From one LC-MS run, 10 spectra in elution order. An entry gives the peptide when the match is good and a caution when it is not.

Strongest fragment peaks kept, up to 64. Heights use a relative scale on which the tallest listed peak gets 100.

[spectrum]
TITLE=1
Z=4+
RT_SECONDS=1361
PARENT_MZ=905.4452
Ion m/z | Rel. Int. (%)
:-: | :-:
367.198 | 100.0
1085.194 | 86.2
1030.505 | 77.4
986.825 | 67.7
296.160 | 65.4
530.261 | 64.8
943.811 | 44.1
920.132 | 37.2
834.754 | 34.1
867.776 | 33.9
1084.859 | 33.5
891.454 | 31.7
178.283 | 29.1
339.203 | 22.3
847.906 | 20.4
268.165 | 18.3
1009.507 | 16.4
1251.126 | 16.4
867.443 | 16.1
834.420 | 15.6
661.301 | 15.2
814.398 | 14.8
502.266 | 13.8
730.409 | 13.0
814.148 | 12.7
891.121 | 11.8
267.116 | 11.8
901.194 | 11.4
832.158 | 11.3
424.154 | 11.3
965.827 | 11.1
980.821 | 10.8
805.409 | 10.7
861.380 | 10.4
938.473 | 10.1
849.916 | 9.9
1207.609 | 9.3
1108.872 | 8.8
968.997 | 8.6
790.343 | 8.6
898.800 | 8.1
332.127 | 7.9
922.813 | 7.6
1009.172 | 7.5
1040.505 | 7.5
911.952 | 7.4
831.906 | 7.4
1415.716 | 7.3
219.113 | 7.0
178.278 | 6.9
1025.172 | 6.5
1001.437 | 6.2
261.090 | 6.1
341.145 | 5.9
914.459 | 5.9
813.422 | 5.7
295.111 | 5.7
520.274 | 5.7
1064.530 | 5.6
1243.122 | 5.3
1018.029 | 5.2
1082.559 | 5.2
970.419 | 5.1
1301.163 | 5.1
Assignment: (pyro)-QLAAYMEASAVSGGHQVLKPADKQDM(ox)YPLSSAQK - 0.90
Formula: C157H248N42O52S2
Bond coverage: 16 of 33
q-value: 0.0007
Annotation: 520.274 = y5, 730.409 = y7, 1040.505 = y9, 847.906 = y15^2, 911.952 = y16^2, 1018.029 = y18^2, 1207.609 = y22^2, 805.409 = y22^3, 1251.126 = y23^2, 834.420 = y23^3, 867.443 = y24^3, 891.121 = y25^3, 920.132 = y26^3, 943.811 = y27^3, 986.825 = y28^3, 1030.505 = y29^3, 1084.859 = y30^3, 296.160 = b3, 367.198 = b4, 530.261 = b5, 661.301 = b6, 790.343 = b7, 861.380 = b8, 502.266 = y5-H2O, 1009.507 = y18-NH3^2, 1001.437 = b10-H2O, 268.165 = a3, 339.203 = a4, 901.194 = precursor-NH3^4, 261.090 = internal-ME, 267.116 = internal-YM-CO, 295.111 = internal-YM, 332.127 = internal-MEA, 424.154 = internal-YME, 834.754 = y23^3 iso1, 867.776 = y24^3 iso1, 891.454 = y25^3 iso1, 1085.194 = y30^3 iso1

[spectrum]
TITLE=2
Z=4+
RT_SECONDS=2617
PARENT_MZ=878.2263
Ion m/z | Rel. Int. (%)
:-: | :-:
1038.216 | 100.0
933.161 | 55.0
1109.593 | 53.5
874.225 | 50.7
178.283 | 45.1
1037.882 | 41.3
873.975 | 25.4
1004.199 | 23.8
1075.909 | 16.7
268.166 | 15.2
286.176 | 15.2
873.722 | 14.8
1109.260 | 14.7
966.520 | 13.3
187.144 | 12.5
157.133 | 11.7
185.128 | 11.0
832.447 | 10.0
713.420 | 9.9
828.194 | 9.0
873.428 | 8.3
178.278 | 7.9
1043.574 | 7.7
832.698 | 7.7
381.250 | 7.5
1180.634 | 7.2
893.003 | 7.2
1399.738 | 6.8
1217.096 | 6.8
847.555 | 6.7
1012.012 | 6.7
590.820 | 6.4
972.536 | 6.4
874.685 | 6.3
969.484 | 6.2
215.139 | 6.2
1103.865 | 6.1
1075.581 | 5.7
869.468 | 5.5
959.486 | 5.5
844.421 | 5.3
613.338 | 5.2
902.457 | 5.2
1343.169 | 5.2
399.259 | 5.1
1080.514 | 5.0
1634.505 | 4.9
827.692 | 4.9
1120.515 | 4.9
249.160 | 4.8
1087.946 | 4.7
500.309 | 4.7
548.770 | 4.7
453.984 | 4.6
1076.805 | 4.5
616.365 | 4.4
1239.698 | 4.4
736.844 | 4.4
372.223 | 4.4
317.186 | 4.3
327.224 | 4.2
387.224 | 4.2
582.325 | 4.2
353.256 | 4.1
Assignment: ALTITNVPGSTLSREADYTLLLHAGPEIAVASTK - 0.60; or something unlisted - 0.40
Annotation: 972.536 = y10, 1043.574 = y11, 1180.634 = y12, 590.820 = y12^2, 933.161 = y27^3, 1004.199 = y29^3, 1037.882 = y30^3, 1075.581 = y31^3, 1109.260 = y32^3, 185.128 = b2, 286.176 = b3, 399.259 = b4, 500.309 = b5, 713.420 = b7, 317.186 = y3-H2O, 268.166 = b3-H2O, 381.250 = b4-H2O, 157.133 = a2, 873.722 = precursor-H2O^4, 873.975 = precursor-NH3^4, 874.225 = precursor-NH3^4 iso1, 1038.216 = y30^3 iso1, 1075.909 = y31^3 iso1, 1109.593 = y32^3 iso1

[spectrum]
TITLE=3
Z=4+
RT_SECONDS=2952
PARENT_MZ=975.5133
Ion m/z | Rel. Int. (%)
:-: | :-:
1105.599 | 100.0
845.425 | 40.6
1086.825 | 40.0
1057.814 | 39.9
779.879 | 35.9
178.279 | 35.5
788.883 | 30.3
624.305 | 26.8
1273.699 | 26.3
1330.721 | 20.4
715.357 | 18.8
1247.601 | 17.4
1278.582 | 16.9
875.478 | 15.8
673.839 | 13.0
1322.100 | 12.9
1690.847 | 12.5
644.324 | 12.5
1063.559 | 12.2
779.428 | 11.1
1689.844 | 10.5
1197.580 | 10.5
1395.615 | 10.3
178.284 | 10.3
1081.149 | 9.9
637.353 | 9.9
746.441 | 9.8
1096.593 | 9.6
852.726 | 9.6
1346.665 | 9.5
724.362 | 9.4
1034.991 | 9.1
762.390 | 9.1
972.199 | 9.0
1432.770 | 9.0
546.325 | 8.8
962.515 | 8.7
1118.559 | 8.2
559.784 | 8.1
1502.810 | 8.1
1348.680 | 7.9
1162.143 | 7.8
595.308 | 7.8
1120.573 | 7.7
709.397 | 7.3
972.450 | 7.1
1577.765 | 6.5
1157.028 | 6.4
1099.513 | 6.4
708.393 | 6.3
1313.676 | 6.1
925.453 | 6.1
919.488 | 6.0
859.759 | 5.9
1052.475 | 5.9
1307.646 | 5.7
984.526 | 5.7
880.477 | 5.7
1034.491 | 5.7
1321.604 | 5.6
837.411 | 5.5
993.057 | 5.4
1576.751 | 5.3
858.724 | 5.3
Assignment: NHPNVTVINEEVTEIPEGPTIIATGPLTSESLSAQLK - 0.90
Formula: C170H280N44O60
Bond coverage: 15 of 36
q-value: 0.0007
Annotation: 546.325 = y5, 746.441 = y7, 962.515 = y9, 1063.559 = y10, 1273.699 = y12, 637.353 = y12^2, 1330.721 = y13, 1502.810 = y15, 1105.599 = y22^2, 1162.143 = y23^2, 762.390 = b7, 875.478 = b8, 1118.559 = b10, 559.784 = b10^2, 1247.601 = b11, 624.305 = b11^2, 1346.665 = b12, 673.839 = b12^2, 724.362 = b13^2, 1576.751 = b14, 788.883 = b14^2, 1689.844 = b15, 845.425 = b15^2, 1313.676 = b25^2, 1096.593 = y22-H2O^2, 715.357 = b13-H2O^2, 779.879 = b14-H2O^2, 595.308 = internal-PEGPTI, 1577.765 = b14 iso1, 1690.847 = b15 iso1

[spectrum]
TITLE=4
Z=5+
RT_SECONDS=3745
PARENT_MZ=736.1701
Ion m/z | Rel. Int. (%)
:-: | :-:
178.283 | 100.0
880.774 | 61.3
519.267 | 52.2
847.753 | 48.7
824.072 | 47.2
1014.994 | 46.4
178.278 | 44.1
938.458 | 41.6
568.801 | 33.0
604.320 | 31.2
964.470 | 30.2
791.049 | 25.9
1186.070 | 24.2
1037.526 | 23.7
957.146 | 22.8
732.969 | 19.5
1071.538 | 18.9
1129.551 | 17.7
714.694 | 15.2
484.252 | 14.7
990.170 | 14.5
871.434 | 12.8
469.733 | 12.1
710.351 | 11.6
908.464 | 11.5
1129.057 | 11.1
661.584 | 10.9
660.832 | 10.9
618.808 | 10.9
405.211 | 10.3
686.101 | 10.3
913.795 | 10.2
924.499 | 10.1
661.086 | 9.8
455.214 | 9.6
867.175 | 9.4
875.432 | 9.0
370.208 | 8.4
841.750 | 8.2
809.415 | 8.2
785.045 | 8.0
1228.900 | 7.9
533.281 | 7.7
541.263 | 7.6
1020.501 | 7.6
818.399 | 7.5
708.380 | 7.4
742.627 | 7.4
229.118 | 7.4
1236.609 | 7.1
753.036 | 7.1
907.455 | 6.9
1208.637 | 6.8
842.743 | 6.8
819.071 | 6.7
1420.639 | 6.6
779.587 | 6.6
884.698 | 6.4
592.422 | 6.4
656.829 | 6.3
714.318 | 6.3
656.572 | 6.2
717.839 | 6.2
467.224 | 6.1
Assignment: AALNNPEVEVVAVNDLTDANM(ox)LAHLLQYDSVHGK - 0.90
Formula: C159H254N44O54S
Bond coverage: 15 of 33
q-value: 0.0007
Annotation: 467.224 = y8^2, 871.434 = y15^2, 964.470 = y17^2, 1014.994 = y18^2, 1071.538 = y19^2, 714.694 = y19^3, 1129.057 = y20^2, 753.036 = y20^3, 1186.070 = y21^2, 791.049 = y21^3, 824.072 = y22^3, 847.753 = y23^3, 880.774 = y24^3, 913.795 = y25^3, 370.208 = b4, 484.252 = b5, 710.351 = b7, 809.415 = b8, 938.458 = b9, 1037.526 = b10, 1020.501 = b10-NH3, 229.118 = internal-EV, 405.211 = internal-LQY, 455.214 = internal-PEVE, 1129.551 = y20^2 iso1

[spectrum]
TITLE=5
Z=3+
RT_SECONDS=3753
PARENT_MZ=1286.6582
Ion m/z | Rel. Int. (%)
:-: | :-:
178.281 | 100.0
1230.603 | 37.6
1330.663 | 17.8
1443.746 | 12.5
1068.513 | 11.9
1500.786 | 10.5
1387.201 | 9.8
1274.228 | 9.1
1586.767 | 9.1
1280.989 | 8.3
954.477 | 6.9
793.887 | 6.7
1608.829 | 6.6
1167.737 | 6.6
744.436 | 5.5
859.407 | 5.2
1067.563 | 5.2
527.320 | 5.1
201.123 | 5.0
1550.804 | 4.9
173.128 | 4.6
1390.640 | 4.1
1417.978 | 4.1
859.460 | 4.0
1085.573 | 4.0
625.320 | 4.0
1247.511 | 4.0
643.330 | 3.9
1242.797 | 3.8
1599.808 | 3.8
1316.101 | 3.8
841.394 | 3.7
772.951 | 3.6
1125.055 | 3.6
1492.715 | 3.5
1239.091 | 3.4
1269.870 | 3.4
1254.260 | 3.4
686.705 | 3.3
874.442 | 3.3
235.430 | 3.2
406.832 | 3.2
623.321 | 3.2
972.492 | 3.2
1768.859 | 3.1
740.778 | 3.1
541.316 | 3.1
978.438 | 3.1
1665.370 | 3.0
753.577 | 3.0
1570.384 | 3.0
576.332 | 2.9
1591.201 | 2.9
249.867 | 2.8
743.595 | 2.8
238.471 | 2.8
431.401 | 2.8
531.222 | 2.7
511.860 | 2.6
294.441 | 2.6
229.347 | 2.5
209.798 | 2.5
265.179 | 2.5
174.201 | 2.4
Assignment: TVEAELDTILLSIPNIPHESVPVGETEDDNVEVRK - 0.90
Formula: C167H273N43O61
Bond coverage: 14 of 34
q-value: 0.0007
Annotation: 744.436 = y6, 859.460 = y7, 1390.640 = y12, 1586.767 = y14, 793.887 = y14^2, 1068.513 = y19^2, 1125.055 = y20^2, 1230.603 = y22^2, 1330.663 = y24^2, 1387.201 = y25^2, 1443.746 = y26^2, 1550.804 = y28^2, 201.123 = b2, 643.330 = b6, 859.407 = b8, 972.492 = b9, 1085.573 = b10, 1599.808 = y29-NH3^2, 625.320 = b6-H2O, 841.394 = b8-H2O, 954.477 = b9-H2O, 1067.563 = b10-H2O, 173.128 = a2, 1280.989 = precursor-NH3^3

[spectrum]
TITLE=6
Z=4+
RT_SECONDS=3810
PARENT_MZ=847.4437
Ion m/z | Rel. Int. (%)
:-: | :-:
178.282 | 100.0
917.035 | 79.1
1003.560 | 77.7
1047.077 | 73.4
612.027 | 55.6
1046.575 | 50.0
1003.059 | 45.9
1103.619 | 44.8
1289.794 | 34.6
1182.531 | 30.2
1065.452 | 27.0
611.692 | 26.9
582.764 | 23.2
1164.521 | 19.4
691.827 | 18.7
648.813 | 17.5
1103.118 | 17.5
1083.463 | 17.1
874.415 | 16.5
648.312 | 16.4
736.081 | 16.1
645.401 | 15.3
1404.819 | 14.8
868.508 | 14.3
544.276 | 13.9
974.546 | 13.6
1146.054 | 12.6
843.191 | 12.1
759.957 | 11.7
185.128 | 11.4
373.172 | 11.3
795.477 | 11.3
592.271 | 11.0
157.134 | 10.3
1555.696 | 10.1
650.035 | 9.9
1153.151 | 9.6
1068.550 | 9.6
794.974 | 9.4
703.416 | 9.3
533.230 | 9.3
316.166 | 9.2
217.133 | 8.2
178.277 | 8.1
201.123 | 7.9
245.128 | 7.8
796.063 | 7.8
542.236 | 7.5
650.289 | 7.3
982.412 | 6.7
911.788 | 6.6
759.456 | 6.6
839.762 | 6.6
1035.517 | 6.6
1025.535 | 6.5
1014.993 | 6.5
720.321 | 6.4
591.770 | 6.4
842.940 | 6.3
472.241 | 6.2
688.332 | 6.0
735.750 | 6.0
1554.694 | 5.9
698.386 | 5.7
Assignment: IAEGYDADFTVLSGDPFAIDPAQLHLLEIKK - 0.90
Formula: C156H240N36O48
Bond coverage: 14 of 30
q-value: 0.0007
Annotation: 1289.794 = y11, 645.401 = y11^2, 1404.819 = y12, 759.456 = y13^2, 794.974 = y14^2, 868.508 = y15^2, 917.035 = y16^2, 611.692 = y16^3, 974.546 = y17^2, 650.035 = y17^3, 1003.059 = y18^2, 1046.575 = y19^2, 1103.118 = y20^2, 735.750 = y20^3, 185.128 = b2, 720.321 = b7, 982.412 = b9, 1083.463 = b10, 1182.531 = b11, 1554.694 = b15, 1065.452 = b10-H2O, 1164.521 = b11-H2O, 157.134 = a2, 842.940 = precursor-H2O^4, 843.191 = precursor-NH3^4, 201.123 = internal-TV, 217.133 = internal-PF-CO, 245.128 = internal-PF, 316.166 = internal-PFA, 373.172 = internal-LSGD, 544.276 = internal-PFAID, 612.027 = y16^3 iso1, 759.957 = y13^2 iso1, 795.477 = y14^2 iso1, 1003.560 = y18^2 iso1, 1047.077 = y19^2 iso1, 1103.619 = y20^2 iso1, 1555.696 = b15 iso1

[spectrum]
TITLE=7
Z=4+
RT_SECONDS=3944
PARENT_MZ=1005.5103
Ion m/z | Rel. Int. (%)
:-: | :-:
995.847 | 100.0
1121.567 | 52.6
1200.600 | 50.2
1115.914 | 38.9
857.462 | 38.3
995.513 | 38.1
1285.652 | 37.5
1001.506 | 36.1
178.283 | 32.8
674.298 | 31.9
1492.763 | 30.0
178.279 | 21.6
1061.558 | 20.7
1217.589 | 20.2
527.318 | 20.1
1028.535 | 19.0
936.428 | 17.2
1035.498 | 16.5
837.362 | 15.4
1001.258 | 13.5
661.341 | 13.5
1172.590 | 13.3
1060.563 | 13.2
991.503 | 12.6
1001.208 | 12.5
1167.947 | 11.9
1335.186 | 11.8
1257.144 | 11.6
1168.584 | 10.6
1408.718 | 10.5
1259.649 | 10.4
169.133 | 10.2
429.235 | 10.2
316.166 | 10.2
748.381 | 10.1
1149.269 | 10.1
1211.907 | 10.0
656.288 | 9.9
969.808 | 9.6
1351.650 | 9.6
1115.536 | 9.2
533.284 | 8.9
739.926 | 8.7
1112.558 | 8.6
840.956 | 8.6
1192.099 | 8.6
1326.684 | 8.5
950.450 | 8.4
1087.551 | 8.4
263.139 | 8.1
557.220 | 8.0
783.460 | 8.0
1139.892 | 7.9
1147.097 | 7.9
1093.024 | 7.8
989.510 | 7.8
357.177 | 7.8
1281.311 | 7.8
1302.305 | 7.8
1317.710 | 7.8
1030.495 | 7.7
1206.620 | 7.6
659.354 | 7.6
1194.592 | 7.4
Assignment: VDSTDGVYVVPAFVGLGTPYWDSDVRGSVFGLTRGTTK - 0.90
Formula: C182H276N46O57
Bond coverage: 14 of 37
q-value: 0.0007
Annotation: 739.926 = y14^2, 840.956 = y16^2, 991.503 = y18^2, 661.341 = y18^3, 1121.567 = y20^2, 1200.600 = y22^2, 1257.144 = y23^2, 1285.652 = y24^2, 1335.186 = y25^2, 1408.718 = y26^2, 1492.763 = y28^2, 995.513 = y28^3, 1028.535 = y29^3, 1061.558 = y30^3, 1115.914 = y31^3, 1167.947 = y33^3, 674.298 = b7, 837.362 = b8, 936.428 = b9, 1035.498 = b10, 1112.558 = y20-H2O^2, 1326.684 = y25-NH3^2, 557.220 = b6-H2O, 656.288 = b7-H2O, 1001.258 = precursor-NH3^4, 263.139 = internal-VY, 316.166 = internal-PAF, 995.847 = y28^3 iso1, 1001.506 = precursor-NH3^4 iso1

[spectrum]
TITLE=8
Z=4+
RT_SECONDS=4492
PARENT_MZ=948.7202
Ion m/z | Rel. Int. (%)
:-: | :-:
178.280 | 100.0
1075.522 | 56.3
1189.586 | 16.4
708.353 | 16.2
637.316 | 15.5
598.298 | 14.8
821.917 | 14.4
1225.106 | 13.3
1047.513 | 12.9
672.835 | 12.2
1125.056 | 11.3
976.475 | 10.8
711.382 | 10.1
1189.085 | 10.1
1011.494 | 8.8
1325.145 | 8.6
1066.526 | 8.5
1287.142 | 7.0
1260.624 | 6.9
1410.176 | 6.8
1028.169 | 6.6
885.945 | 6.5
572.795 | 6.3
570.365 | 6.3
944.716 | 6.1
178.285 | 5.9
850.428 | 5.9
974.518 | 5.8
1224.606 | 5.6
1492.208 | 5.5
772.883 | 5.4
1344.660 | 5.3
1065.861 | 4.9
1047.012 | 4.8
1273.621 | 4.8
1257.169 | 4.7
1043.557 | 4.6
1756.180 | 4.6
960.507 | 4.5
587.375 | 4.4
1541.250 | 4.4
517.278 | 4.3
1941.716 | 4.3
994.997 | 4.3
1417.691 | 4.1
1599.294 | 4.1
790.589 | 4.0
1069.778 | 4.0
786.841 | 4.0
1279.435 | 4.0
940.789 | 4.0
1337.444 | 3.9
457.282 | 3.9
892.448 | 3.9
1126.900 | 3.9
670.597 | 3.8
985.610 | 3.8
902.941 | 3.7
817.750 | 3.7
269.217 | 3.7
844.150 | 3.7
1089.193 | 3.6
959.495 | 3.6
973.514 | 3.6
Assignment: IPFVISC[+71.0371]QGQEAAQVGAAFALDREMDYVLPYYR - 0.80; or PIFVISC[+71.0371]QGQEAAQVGAAFALDREMDYVLPYYR - 0.10
The order of two neighbouring residues is in doubt.
Annotation (best match): 598.298 = y4, 711.382 = y5, 973.514 = y7, 1011.494 = y16^2, 1047.012 = y17^2, 1075.522 = y18^2, 1125.056 = y19^2, 1189.085 = y20^2, 1224.606 = y21^2, 457.282 = b4, 570.365 = b5, 959.495 = b8, 1273.621 = b11, 1344.660 = b12, 1287.142 = b24^2, 1410.176 = b26^2, 1541.250 = b28^2, 1066.526 = y18-H2O^2, 1189.586 = y20^2 iso1, 1225.106 = y21^2 iso1

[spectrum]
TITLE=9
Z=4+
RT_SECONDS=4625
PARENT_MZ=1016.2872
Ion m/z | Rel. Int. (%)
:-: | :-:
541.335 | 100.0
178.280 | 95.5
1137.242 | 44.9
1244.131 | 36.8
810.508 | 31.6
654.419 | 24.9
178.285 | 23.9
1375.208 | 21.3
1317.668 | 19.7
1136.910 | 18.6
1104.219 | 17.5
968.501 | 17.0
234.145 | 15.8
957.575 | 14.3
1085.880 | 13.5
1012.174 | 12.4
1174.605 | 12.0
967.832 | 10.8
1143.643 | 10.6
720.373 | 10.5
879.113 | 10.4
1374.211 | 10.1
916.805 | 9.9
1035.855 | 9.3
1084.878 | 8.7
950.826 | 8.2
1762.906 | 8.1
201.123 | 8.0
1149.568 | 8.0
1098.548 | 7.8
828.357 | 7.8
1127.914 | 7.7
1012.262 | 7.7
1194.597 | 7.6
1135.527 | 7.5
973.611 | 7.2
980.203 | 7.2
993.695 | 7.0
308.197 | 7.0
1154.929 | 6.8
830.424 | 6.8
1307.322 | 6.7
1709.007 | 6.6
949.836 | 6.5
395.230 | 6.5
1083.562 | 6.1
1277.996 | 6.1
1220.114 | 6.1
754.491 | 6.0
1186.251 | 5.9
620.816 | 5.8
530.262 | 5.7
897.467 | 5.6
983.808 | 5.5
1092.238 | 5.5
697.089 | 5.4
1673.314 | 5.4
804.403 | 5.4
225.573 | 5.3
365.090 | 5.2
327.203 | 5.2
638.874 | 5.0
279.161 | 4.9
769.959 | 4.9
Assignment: AAYPIHMIDNIVTPSMAGHPSAIVFLTADAFGVLPPISK - 0.90
Formula: C188H293N45O51S2
Bond coverage: 13 of 38
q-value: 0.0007
Annotation: 234.145 = y2, 541.335 = y5, 654.419 = y6, 810.508 = y8, 957.575 = y9, 1143.643 = y11, 897.467 = b8, 720.373 = b13^2, 1194.597 = b23^2, 1244.131 = b24^2, 1317.668 = b25^2, 1374.211 = b26^2, 1012.174 = b29^3, 1035.855 = b30^3, 1084.878 = b31^3, 1136.910 = b33^3, 1174.605 = b34^3, 201.123 = internal-VT, 308.197 = internal-LPP, 327.203 = internal-NIV, 395.230 = internal-PPIS, 1137.242 = b33^3 iso1

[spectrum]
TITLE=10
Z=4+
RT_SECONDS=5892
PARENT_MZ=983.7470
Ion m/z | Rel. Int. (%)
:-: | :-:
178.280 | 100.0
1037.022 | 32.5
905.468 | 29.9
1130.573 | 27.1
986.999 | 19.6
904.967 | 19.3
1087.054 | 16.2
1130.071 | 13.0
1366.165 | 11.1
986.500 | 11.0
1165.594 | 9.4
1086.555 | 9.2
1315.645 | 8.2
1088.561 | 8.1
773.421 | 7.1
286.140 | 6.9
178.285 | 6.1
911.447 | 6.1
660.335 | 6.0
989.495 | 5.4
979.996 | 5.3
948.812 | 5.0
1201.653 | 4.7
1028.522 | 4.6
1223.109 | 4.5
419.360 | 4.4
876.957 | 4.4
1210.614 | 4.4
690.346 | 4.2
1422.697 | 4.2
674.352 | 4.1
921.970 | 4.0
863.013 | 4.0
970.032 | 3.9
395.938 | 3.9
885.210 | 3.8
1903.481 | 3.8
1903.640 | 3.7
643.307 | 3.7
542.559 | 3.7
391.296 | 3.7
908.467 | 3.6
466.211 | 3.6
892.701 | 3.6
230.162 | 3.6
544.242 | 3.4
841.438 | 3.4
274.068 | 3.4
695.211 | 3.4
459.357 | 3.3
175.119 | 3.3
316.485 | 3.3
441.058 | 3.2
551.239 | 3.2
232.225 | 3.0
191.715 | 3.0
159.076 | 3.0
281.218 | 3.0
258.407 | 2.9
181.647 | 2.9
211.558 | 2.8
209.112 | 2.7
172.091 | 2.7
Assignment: EAVFNIISEVITGDNASVTYGAVDNLSSGVTTYVNRR - 0.60; or something unlisted - 0.40
Annotation: 175.119 = y1, 904.967 = y17^2, 986.500 = y18^2, 1037.022 = y19^2, 1086.555 = y20^2, 1130.071 = y21^2, 1165.594 = y22^2, 674.352 = b6, 544.242 = b5-NH3, 286.140 = internal-AVD, 905.468 = y17^2 iso1, 986.999 = y18^2 iso1, 1087.054 = y20^2 iso1, 1130.573 = y21^2 iso1

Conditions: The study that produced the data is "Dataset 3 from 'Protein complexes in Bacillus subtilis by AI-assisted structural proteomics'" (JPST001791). Organism: Bacillus subtilis subsp. subtilis str. 168. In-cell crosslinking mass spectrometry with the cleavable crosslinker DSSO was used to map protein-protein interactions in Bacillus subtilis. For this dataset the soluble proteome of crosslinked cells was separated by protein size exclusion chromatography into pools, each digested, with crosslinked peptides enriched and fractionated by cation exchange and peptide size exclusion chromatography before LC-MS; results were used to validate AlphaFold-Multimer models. Recorded for this sample: strain: 168; material: cells, soluble proteome; treatment: in-cell crosslinking with DSSO; extract: crosslinked peptides enriched by cation exchange and size exclusion chromatography. Peptides were generated by digestion with trypsin. Instrument = Orbitrap Fusion Lumos.